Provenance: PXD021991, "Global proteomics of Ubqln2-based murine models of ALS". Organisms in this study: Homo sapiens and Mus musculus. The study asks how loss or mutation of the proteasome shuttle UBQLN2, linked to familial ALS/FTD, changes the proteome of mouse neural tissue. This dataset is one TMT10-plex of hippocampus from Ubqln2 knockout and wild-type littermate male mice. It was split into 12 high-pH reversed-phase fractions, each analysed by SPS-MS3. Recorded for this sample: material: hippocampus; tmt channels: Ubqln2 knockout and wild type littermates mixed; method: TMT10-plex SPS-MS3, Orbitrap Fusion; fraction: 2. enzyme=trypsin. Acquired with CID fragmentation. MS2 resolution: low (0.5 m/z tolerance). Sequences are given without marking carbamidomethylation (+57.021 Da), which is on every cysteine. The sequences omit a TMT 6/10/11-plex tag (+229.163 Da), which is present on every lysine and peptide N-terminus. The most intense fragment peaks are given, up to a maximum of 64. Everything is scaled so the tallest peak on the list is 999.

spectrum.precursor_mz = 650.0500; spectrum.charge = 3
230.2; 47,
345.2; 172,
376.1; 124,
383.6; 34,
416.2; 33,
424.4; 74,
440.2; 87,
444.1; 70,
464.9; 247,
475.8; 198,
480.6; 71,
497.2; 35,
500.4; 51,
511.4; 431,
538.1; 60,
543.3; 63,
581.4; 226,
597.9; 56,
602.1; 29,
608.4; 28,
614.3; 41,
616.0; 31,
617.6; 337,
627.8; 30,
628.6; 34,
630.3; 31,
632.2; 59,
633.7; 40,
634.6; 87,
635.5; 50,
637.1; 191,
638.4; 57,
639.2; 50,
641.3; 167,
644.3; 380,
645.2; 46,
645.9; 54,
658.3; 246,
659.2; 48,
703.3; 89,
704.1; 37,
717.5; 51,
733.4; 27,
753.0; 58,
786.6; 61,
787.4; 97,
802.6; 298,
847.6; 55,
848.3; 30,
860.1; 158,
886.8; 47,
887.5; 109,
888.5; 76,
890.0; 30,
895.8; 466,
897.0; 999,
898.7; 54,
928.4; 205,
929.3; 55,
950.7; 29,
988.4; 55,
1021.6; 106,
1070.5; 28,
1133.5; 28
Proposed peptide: DVVDESNINKK
Match confidence: 99%
Competing matches: none in contention
Elemental formula: C76[13C]12H149N18[15N]3O27; Theoretical neutral mass: 1947.1245 Da; Precursor error: +1.9 ppm; Cleavages seen: 10 of 10; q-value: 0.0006; Protein match: Neurofibromin (Nf1, Q04690); Observed mass: 1947.128 Da; Order not fixed by the main ion series: none
Fragment ions: y(1)+ = 376.1 | y(2)+ = 733.4 | y(3)+ = 847.6 | y(5)++ = 538.1 | y(6)++ = 581.4 | y(7)++ = 645.9 | y(8)++ = 703.3 | y(9)++ = 753.0 | y(10)++ = 802.6 | b(1)+ = 345.2 | b(2)+ = 444.1 | b(3)+ = 543.3 | b(4)+ = 658.3 | b(5)+ = 787.4 | b(7)+ = 988.4 | b(9)++ = 608.4 | a(2)+ = 416.2 | y(7)-H2O++ or y(7)-NH3++ = 637.1 | parent-H2O+++ = 644.3 | b(4)+ iso1 = 659.2